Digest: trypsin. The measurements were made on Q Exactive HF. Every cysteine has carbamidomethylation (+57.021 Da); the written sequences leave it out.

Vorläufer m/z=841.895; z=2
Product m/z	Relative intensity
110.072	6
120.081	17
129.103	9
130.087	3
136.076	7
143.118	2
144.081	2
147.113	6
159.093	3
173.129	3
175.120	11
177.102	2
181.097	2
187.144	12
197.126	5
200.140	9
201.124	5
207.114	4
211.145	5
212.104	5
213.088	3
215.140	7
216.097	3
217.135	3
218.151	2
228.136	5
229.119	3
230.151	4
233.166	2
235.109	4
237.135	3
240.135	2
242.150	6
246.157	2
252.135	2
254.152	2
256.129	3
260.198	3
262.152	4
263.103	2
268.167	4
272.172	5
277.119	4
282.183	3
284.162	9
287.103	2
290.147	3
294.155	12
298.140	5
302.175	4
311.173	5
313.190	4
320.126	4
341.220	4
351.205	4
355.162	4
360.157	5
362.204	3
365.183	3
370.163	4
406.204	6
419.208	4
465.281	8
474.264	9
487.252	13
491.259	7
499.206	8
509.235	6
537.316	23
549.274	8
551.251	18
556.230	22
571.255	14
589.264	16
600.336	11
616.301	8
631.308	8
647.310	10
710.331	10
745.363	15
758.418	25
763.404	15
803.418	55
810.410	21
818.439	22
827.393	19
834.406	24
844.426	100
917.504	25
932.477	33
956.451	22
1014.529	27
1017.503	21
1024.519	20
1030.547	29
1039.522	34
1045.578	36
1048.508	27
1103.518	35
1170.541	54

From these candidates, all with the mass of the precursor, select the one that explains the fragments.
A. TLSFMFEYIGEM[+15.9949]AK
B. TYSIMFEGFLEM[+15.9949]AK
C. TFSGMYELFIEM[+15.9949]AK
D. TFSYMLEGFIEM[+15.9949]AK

A fits best.

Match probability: 99%
Explained peaks: 120.081 = Imm-F | 129.103 = y(1)-H2O | 130.087 = y(1)-NH3 | 136.076 = Imm-Y | 147.113 = y(1) | 187.144 = a(2) | 197.126 = b(2)-H2O | 200.140 = y(2)-H2O | 201.124 = y(2)-NH3 | 215.140 = b(2) | 218.151 = y(2) | 284.162 = b(3)-H2O | 302.175 = b(3) | 365.183 = y(3) | 487.252 = y(5)-CH4SO | 551.251 = y(5) | 600.336 = y(6)-CH4SO | 647.310 = y(6)-NH3 | 763.404 = y(7)-CH4SO | 827.393 = y(7) | 956.451 = y(8) | 1103.518 = y(9)